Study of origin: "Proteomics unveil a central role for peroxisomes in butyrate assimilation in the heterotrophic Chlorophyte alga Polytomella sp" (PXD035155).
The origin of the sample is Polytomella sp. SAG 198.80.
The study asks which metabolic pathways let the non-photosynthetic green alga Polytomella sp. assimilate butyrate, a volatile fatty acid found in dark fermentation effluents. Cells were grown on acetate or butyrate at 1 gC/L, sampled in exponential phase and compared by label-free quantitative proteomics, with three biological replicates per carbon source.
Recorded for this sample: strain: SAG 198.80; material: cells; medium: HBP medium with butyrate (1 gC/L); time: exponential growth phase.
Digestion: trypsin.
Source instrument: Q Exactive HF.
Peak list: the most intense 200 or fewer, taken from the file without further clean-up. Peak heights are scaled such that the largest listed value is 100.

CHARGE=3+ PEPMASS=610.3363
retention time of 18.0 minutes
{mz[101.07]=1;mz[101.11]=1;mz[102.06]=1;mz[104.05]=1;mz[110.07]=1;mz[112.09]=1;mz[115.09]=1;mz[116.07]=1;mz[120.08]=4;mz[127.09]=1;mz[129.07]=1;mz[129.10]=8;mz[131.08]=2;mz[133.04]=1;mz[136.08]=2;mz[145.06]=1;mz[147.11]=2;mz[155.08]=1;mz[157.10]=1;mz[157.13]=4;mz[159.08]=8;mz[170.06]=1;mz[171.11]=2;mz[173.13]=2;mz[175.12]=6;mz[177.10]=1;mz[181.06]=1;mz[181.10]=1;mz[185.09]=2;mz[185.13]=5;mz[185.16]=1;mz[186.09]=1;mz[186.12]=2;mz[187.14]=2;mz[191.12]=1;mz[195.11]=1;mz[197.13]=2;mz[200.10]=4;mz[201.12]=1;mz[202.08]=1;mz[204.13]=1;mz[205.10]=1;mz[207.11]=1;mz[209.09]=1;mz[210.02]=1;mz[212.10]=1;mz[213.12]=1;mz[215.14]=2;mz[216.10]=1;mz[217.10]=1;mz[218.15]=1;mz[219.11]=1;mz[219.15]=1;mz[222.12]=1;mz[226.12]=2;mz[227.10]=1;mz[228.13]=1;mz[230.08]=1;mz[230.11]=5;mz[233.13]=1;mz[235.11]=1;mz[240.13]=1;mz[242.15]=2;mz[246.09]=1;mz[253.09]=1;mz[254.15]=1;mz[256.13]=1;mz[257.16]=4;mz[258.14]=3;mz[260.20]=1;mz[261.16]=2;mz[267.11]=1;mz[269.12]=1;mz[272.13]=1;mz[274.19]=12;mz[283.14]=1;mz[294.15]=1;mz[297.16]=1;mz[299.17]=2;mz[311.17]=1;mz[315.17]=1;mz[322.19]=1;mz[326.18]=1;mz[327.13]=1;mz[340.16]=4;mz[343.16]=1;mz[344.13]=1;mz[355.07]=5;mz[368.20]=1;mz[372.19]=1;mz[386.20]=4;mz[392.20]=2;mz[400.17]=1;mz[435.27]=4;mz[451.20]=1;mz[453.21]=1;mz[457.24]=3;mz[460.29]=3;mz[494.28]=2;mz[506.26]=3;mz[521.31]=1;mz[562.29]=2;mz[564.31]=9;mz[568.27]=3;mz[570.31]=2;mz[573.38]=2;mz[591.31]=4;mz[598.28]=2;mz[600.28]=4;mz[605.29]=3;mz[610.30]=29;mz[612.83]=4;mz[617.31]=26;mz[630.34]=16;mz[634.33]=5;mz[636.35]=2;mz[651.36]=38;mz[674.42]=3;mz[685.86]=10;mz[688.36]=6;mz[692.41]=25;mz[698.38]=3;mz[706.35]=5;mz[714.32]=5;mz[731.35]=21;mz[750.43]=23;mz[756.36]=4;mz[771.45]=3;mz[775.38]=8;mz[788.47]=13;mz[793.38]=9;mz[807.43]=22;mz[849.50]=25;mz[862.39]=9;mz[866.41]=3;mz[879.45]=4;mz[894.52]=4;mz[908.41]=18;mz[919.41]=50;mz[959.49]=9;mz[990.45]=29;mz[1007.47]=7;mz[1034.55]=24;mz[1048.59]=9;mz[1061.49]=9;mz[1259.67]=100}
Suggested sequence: LAAGKEPQNIDKEFLR (very strong, 99%)
Chemical formula: C81H133N23O25
Precursor error: +1.5 ppm
Backbone bonds with an ion: 7 of 15
From protein: Phosphoribosylaminoimidazole-succinocarboxamide synthase, chloroplastic (PPAR00522_LOCUS7630, A0A7S0UT39)
Observed mass: 1827.987 Da
Assignments: y10 = 1259.67, y5 = 692.41, y8 = 1034.55, y6 = 807.43, y10^2+ = 630.34, y11-H2O^2+ = 685.86, y1 = 175.12, b2 = 185.13, AAG internal = 200.10, AGKE internal = 386.20, F immonium = 120.08, AGK internal = 257.16, a2 = 157.13, y3 = 435.27, PQN internal = 340.16, PQNID internal = 568.27, GKE-H2O internal = 297.16, GKE internal = 315.17, NID internal = 343.16, Q immonium = 101.07, R-NH3 immonium = 112.09, E immonium = 102.06, K immonium = 101.11
Probable co-eluting peptide: SAAAGMNPMDVR, 2+, precursor 610.28. Ions: b3 = 230.11, y2 = 274.19, y5 = 617.31, y6 = 731.35, y7 = 862.39, y8 = 919.41, y9 = 990.45, y10 = 1061.49